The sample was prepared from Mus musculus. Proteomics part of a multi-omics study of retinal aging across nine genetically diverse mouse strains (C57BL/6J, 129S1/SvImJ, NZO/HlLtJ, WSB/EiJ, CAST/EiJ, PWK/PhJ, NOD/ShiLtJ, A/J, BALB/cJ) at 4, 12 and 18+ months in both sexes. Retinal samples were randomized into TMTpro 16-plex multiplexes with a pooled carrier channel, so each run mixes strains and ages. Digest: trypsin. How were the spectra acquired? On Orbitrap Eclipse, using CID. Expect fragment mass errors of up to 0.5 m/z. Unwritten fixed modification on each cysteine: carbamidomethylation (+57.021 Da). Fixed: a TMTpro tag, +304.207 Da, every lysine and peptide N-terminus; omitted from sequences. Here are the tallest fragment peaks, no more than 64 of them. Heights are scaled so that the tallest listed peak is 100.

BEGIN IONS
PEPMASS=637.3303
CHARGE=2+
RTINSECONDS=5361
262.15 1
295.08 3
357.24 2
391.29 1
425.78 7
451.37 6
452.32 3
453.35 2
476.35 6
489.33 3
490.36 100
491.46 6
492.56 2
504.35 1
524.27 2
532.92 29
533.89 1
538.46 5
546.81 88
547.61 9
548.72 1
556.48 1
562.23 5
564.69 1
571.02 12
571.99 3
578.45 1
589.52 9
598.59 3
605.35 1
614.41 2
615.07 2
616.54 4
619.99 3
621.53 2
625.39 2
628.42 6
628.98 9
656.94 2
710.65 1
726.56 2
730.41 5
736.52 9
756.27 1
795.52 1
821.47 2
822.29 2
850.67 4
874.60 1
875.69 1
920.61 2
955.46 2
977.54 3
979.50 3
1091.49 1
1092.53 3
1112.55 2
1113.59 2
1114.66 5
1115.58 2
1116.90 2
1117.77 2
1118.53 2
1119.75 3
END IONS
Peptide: FHFNEIY
Confidence: 0.95
Calculated monoisotopic mass: 1272.6464 Da | Precursor mass error: -0.2 ppm | Matched intensity: 56% | Backbone bonds with an ion: 5 of 6 | Organism: Mus musculus | Peptide ends: one end was not made by the enzyme | Stretches of unproven order: F1-H2
Marked peaks: 295.08 y2; 490.36 b5(2+); 538.46 y4; 546.81 b6(2+); 589.52 b2; 628.42 precursor-H2O(2+); 736.52 b3; 850.67 b4; 979.50 b5; 1092.53 b6